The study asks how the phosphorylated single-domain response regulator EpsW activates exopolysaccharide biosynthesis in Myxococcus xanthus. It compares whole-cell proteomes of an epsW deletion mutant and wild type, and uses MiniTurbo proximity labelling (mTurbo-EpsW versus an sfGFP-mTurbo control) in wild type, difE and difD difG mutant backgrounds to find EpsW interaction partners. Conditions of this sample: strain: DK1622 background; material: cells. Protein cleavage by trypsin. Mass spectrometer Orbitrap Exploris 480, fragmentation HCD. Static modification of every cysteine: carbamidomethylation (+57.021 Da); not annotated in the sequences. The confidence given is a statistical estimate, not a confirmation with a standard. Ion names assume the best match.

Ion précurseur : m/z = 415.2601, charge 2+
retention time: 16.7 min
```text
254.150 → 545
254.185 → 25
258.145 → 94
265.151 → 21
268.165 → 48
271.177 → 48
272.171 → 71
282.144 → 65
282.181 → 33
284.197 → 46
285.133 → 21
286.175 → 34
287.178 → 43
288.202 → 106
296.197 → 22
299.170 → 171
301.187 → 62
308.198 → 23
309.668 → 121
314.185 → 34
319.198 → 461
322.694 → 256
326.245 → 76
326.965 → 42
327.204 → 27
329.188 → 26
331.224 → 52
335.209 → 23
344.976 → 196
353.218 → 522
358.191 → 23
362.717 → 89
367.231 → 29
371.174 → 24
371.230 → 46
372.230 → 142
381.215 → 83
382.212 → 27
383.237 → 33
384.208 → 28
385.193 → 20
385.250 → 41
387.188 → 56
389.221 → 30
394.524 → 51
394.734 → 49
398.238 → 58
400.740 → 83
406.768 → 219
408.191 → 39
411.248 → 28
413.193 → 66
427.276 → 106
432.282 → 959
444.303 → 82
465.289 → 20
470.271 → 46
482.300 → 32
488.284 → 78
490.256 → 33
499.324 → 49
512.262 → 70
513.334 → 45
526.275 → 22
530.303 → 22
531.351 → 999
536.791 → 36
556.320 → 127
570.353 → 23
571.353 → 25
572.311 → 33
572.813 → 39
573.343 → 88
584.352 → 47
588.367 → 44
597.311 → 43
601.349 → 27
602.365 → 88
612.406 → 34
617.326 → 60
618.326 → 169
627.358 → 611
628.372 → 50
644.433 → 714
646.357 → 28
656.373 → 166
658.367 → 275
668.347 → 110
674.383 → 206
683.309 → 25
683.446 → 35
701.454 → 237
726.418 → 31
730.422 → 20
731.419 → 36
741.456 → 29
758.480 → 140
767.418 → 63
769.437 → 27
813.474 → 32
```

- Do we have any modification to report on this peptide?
  No reportable modification.

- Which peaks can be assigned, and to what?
  319.198: y3 +ATK | 432.282: y4 +L | 531.351: y5 +V | 644.433: y6 +I | 758.480: y7 +N | 299.170: b3 +ANI | 398.238: b4 +V | 301.187: y3-18 | 513.334: y5-18 | 741.456: y7-17 | 371.230: y7-17(2+) | 282.144: b3-17 | 381.215: b4-17 | 271.177: a3 | 268.165: int(LAT-18) | 284.197: int(VLA) | 286.175: int(LAT) | 326.245: int(IVL) | 327.204: int(NIV)

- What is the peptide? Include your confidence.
  - ANIVLATK | very high, 99%
Probable second peptide in the scan: AYAAVVAADVHR [z=3] - 411.248: y3 | 526.275: y4 | 597.311: y5 | 646.357: b7 | 668.347: y6 | 767.418: y7